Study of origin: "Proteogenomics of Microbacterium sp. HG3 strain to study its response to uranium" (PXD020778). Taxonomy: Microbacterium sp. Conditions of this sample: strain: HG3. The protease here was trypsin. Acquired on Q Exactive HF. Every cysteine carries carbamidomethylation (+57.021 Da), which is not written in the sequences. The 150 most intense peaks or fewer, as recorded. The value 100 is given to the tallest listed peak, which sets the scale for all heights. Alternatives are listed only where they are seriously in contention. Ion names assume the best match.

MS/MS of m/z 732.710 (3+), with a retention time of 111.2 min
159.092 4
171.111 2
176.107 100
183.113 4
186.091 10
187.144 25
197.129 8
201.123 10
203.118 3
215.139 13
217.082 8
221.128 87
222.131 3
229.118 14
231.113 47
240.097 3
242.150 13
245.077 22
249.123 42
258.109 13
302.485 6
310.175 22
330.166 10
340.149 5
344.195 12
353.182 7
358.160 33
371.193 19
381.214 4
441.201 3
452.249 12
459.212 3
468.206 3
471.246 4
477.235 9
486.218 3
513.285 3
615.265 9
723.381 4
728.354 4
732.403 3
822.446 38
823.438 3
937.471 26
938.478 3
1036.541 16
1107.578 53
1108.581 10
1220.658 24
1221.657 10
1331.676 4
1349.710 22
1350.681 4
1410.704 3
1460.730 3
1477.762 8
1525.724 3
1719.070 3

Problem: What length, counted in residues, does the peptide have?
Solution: The peptide is 19 residues long.

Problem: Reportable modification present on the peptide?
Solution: Negative.

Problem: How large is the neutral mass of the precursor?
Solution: 2195.108 Da, obtained as 3 × (m/z − 1.00728).

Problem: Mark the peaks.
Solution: internal-AV at 171.111, internal-TL-CO at 187.144, internal-TL-H2O at 197.129, internal-LD-CO at 201.123, internal-TL at 215.139, internal-DE-CO at 217.082, a2+ at 221.128, a2+ isotope at 222.131, internal-LD at 229.118, b2-H2O+ at 231.113, internal-QE-H2O at 240.097, internal-LQ at 242.150, internal-DE at 245.077, b2+ at 249.123, internal-QE at 258.109, y2+ at 310.175, internal-TLD at 330.166, internal-LDE-H2O at 340.149, b3-H2O+ at 344.195, internal-ELQ-H2O at 353.182, internal-LDE at 358.160, internal-ELQ at 371.193, y3+ at 381.214, y4+ at 452.249, internal-LDEL at 471.246, b4+ at 477.235, internal-DELQ at 486.218, y6+ at 723.381, y7+ at 822.446, y8+ at 937.471, y8+ isotope at 938.478, y9+ at 1036.541, y10+ at 1107.578, y10+ isotope at 1108.581, y11+ at 1220.658, y11+ isotope at 1221.657, y12+ at 1349.710, y13-NH3+ at 1460.730, y13+ at 1477.762

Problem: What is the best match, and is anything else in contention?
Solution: FTLDELQEIAVDVRDAAYK
Match confidence: near certain, 99%